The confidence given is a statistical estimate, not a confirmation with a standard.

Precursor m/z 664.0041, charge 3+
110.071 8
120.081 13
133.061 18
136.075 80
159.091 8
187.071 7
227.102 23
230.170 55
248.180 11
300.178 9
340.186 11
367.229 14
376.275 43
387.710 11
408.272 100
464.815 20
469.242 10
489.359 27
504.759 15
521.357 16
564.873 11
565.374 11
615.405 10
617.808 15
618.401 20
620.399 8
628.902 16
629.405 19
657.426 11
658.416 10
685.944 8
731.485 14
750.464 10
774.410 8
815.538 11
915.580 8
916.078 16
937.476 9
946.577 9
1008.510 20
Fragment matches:
- Imm-H, 110.071
- Imm-F, 120.081
- y1, 133.061
- Imm-Y, 136.075
- y2-NH3, 187.071
- whole tag, 230.170
- int PEL, 340.186
- b1, 367.229
- b4++, 387.710
- b5++, 469.242
- b6++, 504.759
- b8++, 617.808
- b4, 774.410
- b5, 937.476
- b6, 1008.510
Best candidate: [+229.1629]-HPYFYAPELLYYAN
Confidence in the match: 85%
Other candidates: something unlisted, probability 15%
Calculated monoisotopic mass: 1988.9875 Da
Mass error: +1.5 ppm
Intensity explained: 40%
Protein: Albumin (ALB, P02769)
Species: Bos taurus
Precursor neutral mass: 1988.990 Da
Cleavage: one end was not made by the enzyme
Order not shown by the fragments: P2-F4, P7-E8, L9-A13

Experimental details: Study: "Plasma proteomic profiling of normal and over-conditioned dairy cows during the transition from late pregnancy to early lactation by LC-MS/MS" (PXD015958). The sample under study is from Bos taurus. The study asks how the plasma proteome of dairy cows changes during the transition from late pregnancy to early lactation, and whether it differs between over-conditioned (high body condition score) and normal cows. Plasma from 5 cows per group at days -49, +7 and +21 relative to calving was measured by TMT 10plex quantitative proteomics, with a pooled internal standard in each plex. Sample conditions: strain: Holstein; material: blood plasma. The proteins underwent trypsin digestion. The measurements were made on Q Exactive Plus.